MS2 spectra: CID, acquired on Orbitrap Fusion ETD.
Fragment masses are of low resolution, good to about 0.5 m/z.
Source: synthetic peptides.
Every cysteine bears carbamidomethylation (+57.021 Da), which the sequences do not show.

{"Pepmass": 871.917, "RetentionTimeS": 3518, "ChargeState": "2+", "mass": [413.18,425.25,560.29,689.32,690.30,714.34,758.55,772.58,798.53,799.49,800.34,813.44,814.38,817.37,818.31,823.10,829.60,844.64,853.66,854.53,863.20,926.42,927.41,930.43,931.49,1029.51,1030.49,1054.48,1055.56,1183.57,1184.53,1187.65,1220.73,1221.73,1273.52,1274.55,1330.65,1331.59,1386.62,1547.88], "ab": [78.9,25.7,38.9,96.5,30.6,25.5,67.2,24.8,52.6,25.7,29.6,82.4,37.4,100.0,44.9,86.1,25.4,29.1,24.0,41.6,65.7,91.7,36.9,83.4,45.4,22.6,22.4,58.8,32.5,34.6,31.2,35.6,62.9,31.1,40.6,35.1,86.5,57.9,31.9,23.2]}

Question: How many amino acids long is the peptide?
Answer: Length: 15 residues.

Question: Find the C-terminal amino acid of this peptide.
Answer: E, glutamate.

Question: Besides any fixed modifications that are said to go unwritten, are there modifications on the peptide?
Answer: No reportable modification.

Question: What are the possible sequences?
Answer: DAGLLDEVIQEFHQE
Estimated confidence: 0.99

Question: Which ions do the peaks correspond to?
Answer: y3 413.18, y4 560.29, y5 689.32, y5 M+1 690.30, b7 714.34, b14 2+ 798.53, y6-NH3 800.34, b8 813.44, b8 M+1 814.38, y6 817.37, y6 M+1 818.31, precursor-H2O 2+ 863.20, b9 926.42, b9 M+1 927.41, y7 930.43, y7 M+1 931.49, y8 1029.51, b10 1054.48, b10 M+1 1055.56, b11 1183.57, b11 M+1 1184.53, y10 1273.52, y10 M+1 1274.55, b12 1330.65, b12 M+1 1331.59, y11 1386.62

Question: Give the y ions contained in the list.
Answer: y3, y4, y5, y6, y7, y8, y10 and y11.

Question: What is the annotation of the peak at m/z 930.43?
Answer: The ion y7 gives the peak at m/z 930.43; it corresponds to the last 7 residues (IQEFHQE), charge 1+.

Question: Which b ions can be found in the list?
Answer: b7, b8, b9, b10, b11, b12 and b14.

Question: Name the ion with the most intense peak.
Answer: For m/z 817.37, the assignment is y6: the last 6 residues (QEFHQE), charge 1+.